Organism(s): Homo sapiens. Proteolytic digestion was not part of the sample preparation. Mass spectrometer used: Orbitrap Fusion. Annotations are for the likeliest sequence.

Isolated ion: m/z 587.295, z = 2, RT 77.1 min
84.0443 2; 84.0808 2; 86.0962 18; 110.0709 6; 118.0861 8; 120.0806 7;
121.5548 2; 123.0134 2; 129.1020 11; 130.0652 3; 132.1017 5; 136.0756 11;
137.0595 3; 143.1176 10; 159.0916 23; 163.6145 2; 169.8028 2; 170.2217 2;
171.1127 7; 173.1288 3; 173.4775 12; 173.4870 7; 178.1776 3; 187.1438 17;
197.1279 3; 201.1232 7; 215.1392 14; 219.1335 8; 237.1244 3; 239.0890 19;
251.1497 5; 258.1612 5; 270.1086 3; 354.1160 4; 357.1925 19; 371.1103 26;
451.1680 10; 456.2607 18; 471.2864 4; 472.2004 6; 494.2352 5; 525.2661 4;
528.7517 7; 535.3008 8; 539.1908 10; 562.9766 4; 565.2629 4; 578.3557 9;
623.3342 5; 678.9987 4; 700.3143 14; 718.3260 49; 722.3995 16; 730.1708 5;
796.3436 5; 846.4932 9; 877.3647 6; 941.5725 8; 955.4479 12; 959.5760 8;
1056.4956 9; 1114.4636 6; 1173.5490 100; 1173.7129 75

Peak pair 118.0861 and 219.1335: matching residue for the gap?
The residue matching the gap of 101.0474 is threonine (T), residue mass 101.0477.

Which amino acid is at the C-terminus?
Valine, i.e. V.

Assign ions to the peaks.
E-H2O immonium (84.0443), y1 (118.0861), a2 (143.1176), W immonium (159.0916), b2 (171.1127), y2-H2O (201.1232), y2 (219.1335), b3 (357.1925), b4 (456.2607), b5-H2O (535.3008), y7-H2O (700.3143), y7 (718.3260), b9 (955.4479), b10 (1056.4956)

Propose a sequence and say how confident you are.
AVWVPDSEATV 0.99